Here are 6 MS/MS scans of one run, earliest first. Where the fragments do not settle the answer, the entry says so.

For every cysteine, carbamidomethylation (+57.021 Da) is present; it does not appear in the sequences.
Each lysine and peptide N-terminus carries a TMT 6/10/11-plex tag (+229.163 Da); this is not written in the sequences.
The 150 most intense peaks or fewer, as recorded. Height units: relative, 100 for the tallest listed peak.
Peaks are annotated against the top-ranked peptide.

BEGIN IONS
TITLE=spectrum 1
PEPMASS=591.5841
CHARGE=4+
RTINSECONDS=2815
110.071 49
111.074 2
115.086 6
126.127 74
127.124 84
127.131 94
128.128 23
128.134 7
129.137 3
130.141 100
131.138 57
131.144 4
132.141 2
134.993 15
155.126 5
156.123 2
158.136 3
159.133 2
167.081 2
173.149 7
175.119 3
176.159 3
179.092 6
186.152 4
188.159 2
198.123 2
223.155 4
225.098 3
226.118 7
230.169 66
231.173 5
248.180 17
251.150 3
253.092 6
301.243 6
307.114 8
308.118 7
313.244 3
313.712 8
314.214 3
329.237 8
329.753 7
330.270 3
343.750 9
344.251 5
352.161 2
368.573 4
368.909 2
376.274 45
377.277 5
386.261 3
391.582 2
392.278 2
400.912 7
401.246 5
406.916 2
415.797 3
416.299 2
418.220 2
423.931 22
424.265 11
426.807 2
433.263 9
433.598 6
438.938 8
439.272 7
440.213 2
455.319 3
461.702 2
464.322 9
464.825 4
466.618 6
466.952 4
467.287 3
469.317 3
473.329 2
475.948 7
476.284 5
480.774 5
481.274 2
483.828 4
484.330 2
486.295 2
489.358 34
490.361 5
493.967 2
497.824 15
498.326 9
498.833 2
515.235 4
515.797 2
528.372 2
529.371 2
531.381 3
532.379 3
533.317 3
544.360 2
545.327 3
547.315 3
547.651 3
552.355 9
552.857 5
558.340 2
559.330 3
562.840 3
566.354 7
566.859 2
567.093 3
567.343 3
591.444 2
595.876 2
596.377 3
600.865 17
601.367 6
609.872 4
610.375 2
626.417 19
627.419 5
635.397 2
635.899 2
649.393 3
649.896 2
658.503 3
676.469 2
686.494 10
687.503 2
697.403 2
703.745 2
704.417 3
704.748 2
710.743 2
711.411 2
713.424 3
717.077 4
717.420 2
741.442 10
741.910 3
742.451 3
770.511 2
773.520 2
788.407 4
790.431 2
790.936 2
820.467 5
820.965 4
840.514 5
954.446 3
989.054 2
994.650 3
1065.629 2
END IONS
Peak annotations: 376.27 (y1+ +K), 489.36 (y2+ +L), 626.42 (y3+ +H), 313.71 (y3++), 741.44 (y4+ +N[Deamidated]), 840.51 (y5+ +V), 1065.63 (y7+ +PQ), 533.32 (y7++), 329.24 (b1+ +V), 686.49 (b2+ +K), 343.75 (b2++), 392.28 (b3++ +P), 469.32 (b5++ +PG), 994.65 (b6+ +G), 497.82 (b6++), 566.35 (b7++ +H), 790.43 (y13-H3PO4++), 600.87 (b8-H3PO4++), 649.39 (b9-H3PO4++), 713.42 (b10-H3PO4++), 820.47 (b12-H3PO4++), 301.24 (a1+), 658.50 (a2+), 567.09 (precursor-H3PO4++++), 198.12 (internal-PQ-CO), 223.16 (internal-HL-CO), 225.10 (internal-N[Deamidated]H-CO), 226.12 (internal-PQ), 251.15 (internal-HL), 253.09 (internal-N[Deamidated]H), 352.16 (internal-VN[Deamidated]H), 440.21 (internal-PQVN[Deamidated]), 455.32 (internal-KP), 110.07 (imm H), 230.17 (whole tag), 126.13 (reporter ion), 127.12 (reporter ion), 127.13 (reporter ion), 128.13 (reporter ion), 128.13 (reporter ion), 129.14 (reporter ion), 130.14 (reporter ion), 131.14 (reporter ion), 131.14 (reporter ion), 111.07 (imm H iso1), 132.14 (reporter ion iso1), 231.17 (whole tag iso1), 314.21 (y3++ iso1), 344.25 (b2++ iso1), 377.28 (y1+ iso1), 490.36 (y2+ iso1), 498.33 (b6++ iso1), 566.86 (b7++ iso1), 567.34 (precursor-H3PO4++++ iso1), 601.37 (b8-H3PO4++ iso1), 627.42 (y3+ iso1), 649.90 (b9-H3PO4++ iso1), 687.50 (b2+ iso1), 742.45 (y4+ iso1), 790.94 (y13-H3PO4++ iso1), 820.97 (b12-H3PO4++ iso1)
Possible sequences:
  VKPPGGHS[Phospho]PQVN[Deamidated]HLK (good, 90%)
Modified residues: phosphorylation on S8 and deamidation on N12; Elemental formula: C95[13C]12H175N25[15N]3O29P; Monoisotopic mass: 2362.3131 Da; Residues whose order the peaks leave open: P4-G5, P9-Q10

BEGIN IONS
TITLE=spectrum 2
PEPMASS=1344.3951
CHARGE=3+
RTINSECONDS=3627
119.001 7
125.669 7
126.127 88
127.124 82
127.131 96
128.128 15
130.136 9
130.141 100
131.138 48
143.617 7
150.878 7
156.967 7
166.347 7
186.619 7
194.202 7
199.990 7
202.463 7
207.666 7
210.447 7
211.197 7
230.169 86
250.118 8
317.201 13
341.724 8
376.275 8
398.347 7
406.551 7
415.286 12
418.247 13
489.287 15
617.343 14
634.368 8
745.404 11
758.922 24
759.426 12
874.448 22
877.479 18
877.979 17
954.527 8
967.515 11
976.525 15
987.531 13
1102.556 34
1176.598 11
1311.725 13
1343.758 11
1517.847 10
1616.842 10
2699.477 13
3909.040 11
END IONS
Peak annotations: 376.28 (y1+ +K), 317.20 (b1+ +S), 418.25 (b2+ +T), 489.29 (b3+ +A), 617.34 (b4+ +Q), 745.40 (b5+ +Q), 874.45 (b6+ +E), 987.53 (b7+ +L), 1102.56 (b8+ +D), 758.92 (b10++ +GK), 877.48 (b13-H3PO4++), 976.53 (b15-H3PO4++), 415.29 (internal-GK), 230.17 (whole tag), 126.13 (reporter ion), 127.12 (reporter ion), 127.13 (reporter ion), 128.13 (reporter ion), 130.14 (reporter ion), 130.14 (reporter ion), 131.14 (reporter ion), 759.43 (b10++ iso1), 877.98 (b13-H3PO4++ iso1)
Possible sequences:
  STAQQELDGKPAS[Phospho]PTPVIVASHTANKEEK selected as M+1 (fair, 80%)
  STAQQELDGKPASPT[Phospho]PVIVASHTANKEEK selected as M+1 (speculative, 5%)

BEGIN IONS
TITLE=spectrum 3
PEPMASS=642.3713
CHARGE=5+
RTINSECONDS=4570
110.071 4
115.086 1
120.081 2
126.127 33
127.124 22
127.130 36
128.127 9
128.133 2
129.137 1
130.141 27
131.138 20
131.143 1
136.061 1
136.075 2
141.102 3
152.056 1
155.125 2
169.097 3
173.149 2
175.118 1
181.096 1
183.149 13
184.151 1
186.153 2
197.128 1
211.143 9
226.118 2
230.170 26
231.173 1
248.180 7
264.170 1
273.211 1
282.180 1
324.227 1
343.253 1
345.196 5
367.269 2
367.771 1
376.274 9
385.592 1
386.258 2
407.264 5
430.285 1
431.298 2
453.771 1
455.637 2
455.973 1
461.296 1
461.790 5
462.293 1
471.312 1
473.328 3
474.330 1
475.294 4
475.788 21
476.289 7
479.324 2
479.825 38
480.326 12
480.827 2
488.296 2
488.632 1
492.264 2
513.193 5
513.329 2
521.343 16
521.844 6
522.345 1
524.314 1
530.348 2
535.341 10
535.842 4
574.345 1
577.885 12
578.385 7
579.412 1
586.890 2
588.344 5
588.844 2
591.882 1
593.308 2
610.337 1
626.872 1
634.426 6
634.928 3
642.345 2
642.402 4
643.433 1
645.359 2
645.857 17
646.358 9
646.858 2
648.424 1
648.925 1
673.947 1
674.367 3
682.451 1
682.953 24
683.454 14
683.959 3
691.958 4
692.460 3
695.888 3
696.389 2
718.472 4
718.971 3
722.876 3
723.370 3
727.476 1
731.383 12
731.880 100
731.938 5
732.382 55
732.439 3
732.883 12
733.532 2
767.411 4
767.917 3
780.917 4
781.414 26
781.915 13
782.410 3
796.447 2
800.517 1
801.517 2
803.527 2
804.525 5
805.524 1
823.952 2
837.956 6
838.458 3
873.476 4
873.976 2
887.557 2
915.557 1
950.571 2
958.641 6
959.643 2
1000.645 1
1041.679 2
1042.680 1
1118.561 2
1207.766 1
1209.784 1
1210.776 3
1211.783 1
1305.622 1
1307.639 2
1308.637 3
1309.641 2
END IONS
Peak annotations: 376.27 (y1+ +K), 733.53 (y2+ +K), 367.27 (y2++), 431.30 (y3++ +Q), 958.64 (y4+ +P), 479.83 (y4++), 626.87 (y6++ +IT[Phospho]), 731.94 (y8++ +PL), 488.30 (y8+++), 345.20 (b1+ +N[Deamidated]), 492.26 (b2+ +F), 593.31 (b3+ +T), 950.57 (b4+ +K), 475.79 (b4++), 524.31 (b5++ +P), 588.34 (b6++ +Q), 645.86 (b7++ +D), 674.37 (b8++ +G), 731.88 (b9++ +D), 781.41 (b10++ +V), 837.96 (b11++ +I), 873.48 (b12++ +A), 471.31 (y4-NH3++), 1041.68 (y5-H3PO4+), 521.34 (y5-H3PO4++), 577.89 (y6-H3PO4++), 634.43 (y7-H3PO4++), 682.95 (y8-H3PO4++), 718.47 (y9-H3PO4++), 722.88 (b9-H2O++), 723.37 (b9-NH3++), 141.10 (internal-AP-CO), 169.10 (internal-AP), 183.15 (internal-PL-CO), 211.14 (internal-PL), 226.12 (internal-PQ), 282.18 (internal-IAP), 324.23 (internal-PLI), 513.19 (internal-PQDGD), 120.08 (imm F), 230.17 (whole tag), 126.13 (reporter ion), 127.12 (reporter ion), 127.13 (reporter ion), 128.13 (reporter ion), 128.13 (reporter ion), 129.14 (reporter ion), 130.14 (reporter ion), 131.14 (reporter ion), 131.14 (reporter ion), 184.15 (internal-PL-CO iso1), 231.17 (whole tag iso1), 367.77 (y2++ iso1), 476.29 (b4++ iso1), 480.33 (y4++ iso1), 480.83 (y4++ iso2), 488.63 (y8+++ iso1), 521.84 (y5-H3PO4++ iso1), 522.35 (y5-H3PO4++ iso2), 578.39 (y6-H3PO4++ iso1), 588.84 (b6++ iso1), 634.93 (y7-H3PO4++ iso1), 646.36 (b7++ iso1), 646.86 (b7++ iso2), 683.45 (y8-H3PO4++ iso1), 683.96 (y8-H3PO4++ iso2), 718.97 (y9-H3PO4++ iso1), 732.38 (b9++ iso1), 732.44 (y8++ iso1), 732.88 (b9++ iso2), 781.92 (b10++ iso1), 782.41 (b10++ iso2), 838.46 (b11++ iso1), 873.98 (b12++ iso1), 959.64 (y4+ iso1), 1042.68 (y5-H3PO4+ iso1)
Possible sequences:
  N[Deamidated]FTKPQDGDVIAPLIT[Phospho]PQKK (good, 90%)
Modified residues: deamidation on N1 and phosphorylation on T16; Elemental formula: C132[13C]16H244N29[15N]4O42P; Monoisotopic mass: 3206.8127 Da; Residues whose order the peaks leave open: P13-L14, I15-T16

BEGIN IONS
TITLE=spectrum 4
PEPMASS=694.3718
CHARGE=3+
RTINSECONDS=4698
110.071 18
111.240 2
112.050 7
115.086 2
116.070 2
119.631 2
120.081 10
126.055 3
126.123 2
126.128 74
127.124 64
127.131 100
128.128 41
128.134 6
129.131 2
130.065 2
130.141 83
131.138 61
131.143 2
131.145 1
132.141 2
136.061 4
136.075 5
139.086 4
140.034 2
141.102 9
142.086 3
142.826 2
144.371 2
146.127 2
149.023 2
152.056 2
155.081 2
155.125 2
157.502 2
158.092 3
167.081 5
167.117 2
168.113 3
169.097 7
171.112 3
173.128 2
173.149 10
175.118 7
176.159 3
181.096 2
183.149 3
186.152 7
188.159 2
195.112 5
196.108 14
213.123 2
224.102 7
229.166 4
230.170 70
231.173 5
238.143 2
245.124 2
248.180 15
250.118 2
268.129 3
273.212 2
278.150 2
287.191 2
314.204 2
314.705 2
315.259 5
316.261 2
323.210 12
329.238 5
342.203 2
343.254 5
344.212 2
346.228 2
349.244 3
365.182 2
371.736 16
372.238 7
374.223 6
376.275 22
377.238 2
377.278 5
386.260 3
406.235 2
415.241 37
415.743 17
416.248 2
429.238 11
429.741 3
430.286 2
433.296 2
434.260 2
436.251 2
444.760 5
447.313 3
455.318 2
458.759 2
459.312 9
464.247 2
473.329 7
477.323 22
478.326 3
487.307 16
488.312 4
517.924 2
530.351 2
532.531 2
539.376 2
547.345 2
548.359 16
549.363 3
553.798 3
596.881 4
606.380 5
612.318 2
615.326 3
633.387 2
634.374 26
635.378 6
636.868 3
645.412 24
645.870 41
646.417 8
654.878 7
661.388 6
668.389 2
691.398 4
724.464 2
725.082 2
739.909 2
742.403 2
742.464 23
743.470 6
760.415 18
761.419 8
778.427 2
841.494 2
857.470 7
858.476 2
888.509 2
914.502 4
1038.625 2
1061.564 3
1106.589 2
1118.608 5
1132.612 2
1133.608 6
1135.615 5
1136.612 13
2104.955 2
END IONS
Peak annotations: 376.28 (y1+ +K), 477.32 (y2+ +T), 548.36 (y3+ +A), 645.41 (y4+ +P), 323.21 (y4++), 742.46 (y5+ +P), 371.74 (y5++), 287.19 (b1+ +G), 374.22 (b2+ +S), 487.31 (b3+ +L), 634.37 (b4+ +F), 691.40 (b5+ +G), 530.35 (y3-H2O+), 314.20 (y4-H2O++), 760.42 (b6-H3PO4+), 857.47 (b7-H3PO4+), 346.23 (a2+), 459.31 (a3+), 606.38 (a4+), 120.08 (imm F), 230.17 (whole tag), 126.12 (reporter ion), 126.13 (reporter ion), 127.12 (reporter ion), 127.13 (reporter ion), 128.13 (reporter ion), 128.13 (reporter ion), 129.13 (reporter ion), 130.14 (reporter ion), 131.14 (reporter ion), 131.14 (reporter ion), 131.15 (reporter ion), 132.14 (reporter ion iso1), 231.17 (whole tag iso1), 372.24 (y5++ iso1), 377.28 (y1+ iso1), 478.33 (y2+ iso1), 488.31 (b3+ iso1), 549.36 (y3+ iso1), 635.38 (b4+ iso1), 646.42 (y4+ iso1), 743.47 (y5+ iso1), 761.42 (b6-H3PO4+ iso1), 858.48 (b7-H3PO4+ iso1)
Possible sequences:
  GSLFGS[Phospho]PPTSVPPATK (good, 85%)
  GSLFGSPPTS[Phospho]VPPATK (speculative, 5%)
  GSLFGSPPT[Phospho]SVPPATK (speculative, 5%)
Modified residues: phosphorylation on S6; Elemental formula: C86[13C]8H152N19[15N]2O29P; Monoisotopic mass: 2080.1012 Da; Residues whose order the peaks leave open: S6-V11

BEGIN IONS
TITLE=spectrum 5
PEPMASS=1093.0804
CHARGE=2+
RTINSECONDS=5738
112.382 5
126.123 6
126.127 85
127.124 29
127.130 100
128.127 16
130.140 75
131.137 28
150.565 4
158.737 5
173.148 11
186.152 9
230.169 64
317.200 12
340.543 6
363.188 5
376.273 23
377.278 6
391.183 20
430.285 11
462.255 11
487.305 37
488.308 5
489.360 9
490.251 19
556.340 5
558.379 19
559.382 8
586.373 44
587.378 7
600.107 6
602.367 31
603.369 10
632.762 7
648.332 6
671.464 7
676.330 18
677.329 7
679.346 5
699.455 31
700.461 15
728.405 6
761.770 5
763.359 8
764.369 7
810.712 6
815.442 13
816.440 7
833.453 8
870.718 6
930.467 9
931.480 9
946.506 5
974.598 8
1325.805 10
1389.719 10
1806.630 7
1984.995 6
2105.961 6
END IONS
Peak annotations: 376.27 (y1+ +K), 602.37 (y3+ +PE), 833.45 (y6+ +SGS), 317.20 (b1+ +S), 430.29 (b2+ +L), 487.31 (b3+ +G), 586.37 (b4+ +V), 699.46 (b5+ +L), 728.41 (y5-H2O+), 815.44 (y6-H2O+), 930.47 (y7-H2O+), 558.38 (a4+), 671.46 (a5+), 230.17 (whole tag), 126.12 (reporter ion), 126.13 (reporter ion), 127.12 (reporter ion), 127.13 (reporter ion), 128.13 (reporter ion), 130.14 (reporter ion), 131.14 (reporter ion), 377.28 (y1+ iso1), 488.31 (b3+ iso1), 559.38 (a4+ iso1), 587.38 (b4+ iso1), 603.37 (y3+ iso1), 700.46 (b5+ iso1), 816.44 (y6-H2O+ iso1)
Possible sequences:
  SLGVLPFT[Phospho]LN[Deamidated]SGSPEK (tentative, 60%)
  SLGVLPFT[Phospho]LNSGSPEK selected as M+1 (speculative, 20%)
  SLGVLPFTLNSGS[Phospho]PEK selected as M+1 (speculative, 10%)

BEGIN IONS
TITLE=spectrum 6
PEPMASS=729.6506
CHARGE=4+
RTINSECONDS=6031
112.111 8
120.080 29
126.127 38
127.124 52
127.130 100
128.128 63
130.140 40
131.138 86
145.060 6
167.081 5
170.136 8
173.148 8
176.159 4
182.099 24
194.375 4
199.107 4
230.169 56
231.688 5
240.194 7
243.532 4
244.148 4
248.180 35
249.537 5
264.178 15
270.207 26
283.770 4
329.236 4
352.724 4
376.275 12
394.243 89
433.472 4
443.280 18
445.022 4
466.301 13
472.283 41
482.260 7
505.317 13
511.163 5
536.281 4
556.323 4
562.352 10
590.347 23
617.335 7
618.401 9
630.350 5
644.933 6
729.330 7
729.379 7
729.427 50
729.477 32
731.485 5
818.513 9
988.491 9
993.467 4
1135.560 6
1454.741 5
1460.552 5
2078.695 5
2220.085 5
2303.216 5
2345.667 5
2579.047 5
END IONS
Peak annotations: 376.28 (y1+ +K), 505.32 (y2+ +E), 618.40 (y3+ +L), 731.49 (y4+ +L), 818.51 (y5+ +S), 466.30 (y6++ +L), 644.93 (y7++ +K), 329.24 (b1+ +V), 443.28 (b2+ +N), 590.35 (b3+ +F), 988.49 (b7+), 1135.56 (b8+ +F), 562.35 (a3+), 120.08 (imm F), 230.17 (whole tag), 126.13 (reporter ion), 127.12 (reporter ion), 127.13 (reporter ion), 128.13 (reporter ion), 130.14 (reporter ion), 131.14 (reporter ion)
Possible sequences:
  VNFPEN[Deamidated]GFLS[Phospho]PDKLSLLEK (good, 90%)
Modified residues: deamidation on N6 and phosphorylation on S10; Elemental formula: C123[13C]12H215N25[15N]3O40P; Monoisotopic mass: 2914.5702 Da; Residues whose order the peaks leave open: P4-G7, L9-D12

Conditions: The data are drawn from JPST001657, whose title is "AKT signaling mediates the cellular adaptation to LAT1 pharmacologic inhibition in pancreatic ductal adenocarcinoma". Organism of origin: Homo sapiens. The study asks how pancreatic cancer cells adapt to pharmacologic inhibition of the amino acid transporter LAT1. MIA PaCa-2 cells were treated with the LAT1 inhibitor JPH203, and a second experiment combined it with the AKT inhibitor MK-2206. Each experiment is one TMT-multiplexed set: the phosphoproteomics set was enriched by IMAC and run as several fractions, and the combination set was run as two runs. Cell lysates digested, labelled with tandem mass tags, phosphopeptides enriched by immobilized metal affinity chromatography (stepwise elution fractions); LC-MS/MS on a Q Exactive with MS2-based TMT quantitation. Proteolysis: trypsin. MS instrument: Q Exactive.